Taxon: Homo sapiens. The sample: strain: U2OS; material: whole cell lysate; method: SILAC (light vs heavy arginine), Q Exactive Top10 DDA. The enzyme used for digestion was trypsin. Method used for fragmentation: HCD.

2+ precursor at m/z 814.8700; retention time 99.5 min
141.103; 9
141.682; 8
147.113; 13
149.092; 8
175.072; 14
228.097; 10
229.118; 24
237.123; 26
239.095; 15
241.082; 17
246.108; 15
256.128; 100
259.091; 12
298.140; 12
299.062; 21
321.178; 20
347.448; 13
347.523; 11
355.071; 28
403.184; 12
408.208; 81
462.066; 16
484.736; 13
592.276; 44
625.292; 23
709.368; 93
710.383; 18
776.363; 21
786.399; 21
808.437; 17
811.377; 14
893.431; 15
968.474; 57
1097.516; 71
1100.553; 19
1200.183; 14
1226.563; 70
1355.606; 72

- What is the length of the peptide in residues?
  15 residues.

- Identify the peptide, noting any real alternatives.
  SSVQ(deam)EEC(cam)VSTISSSK (prob. 99%)

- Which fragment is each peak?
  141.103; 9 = n/a
141.682; 8 = n/a
147.113; 13 = y1+
149.092; 8 = n/a
175.072; 14 = b2+
228.097; 10 = n/a
229.118; 24 = int(VQ(deam))
237.123; 26 = n/a
239.095; 15 = n/a
241.082; 17 = int(Q(deam)E-H2O)
246.108; 15 = n/a
256.128; 100 = b3-H2O+
259.091; 12 = int(Q(deam)E)
298.140; 12 = n/a
299.062; 21 = n/a
321.178; 20 = y3+
347.448; 13 = n/a
347.523; 11 = n/a
355.071; 28 = n/a
403.184; 12 = b4+
408.208; 81 = y4+
462.066; 16 = n/a
484.736; 13 = y9++
592.276; 44 = n/a
625.292; 23 = n/a
709.368; 93 = y7+
710.383; 18 = n/a
776.363; 21 = n/a
786.399; 21 = n/a
808.437; 17 = y8+
811.377; 14 = n/a
893.431; 15 = n/a
968.474; 57 = y9+
1097.516; 71 = y10+
1100.553; 19 = n/a
1200.183; 14 = n/a
1226.563; 70 = y11+
1355.606; 72 = y12+

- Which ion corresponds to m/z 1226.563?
  m/z 1226.563, ion y11+, the last 11 residues (EECVSTISSSK), charge 1+.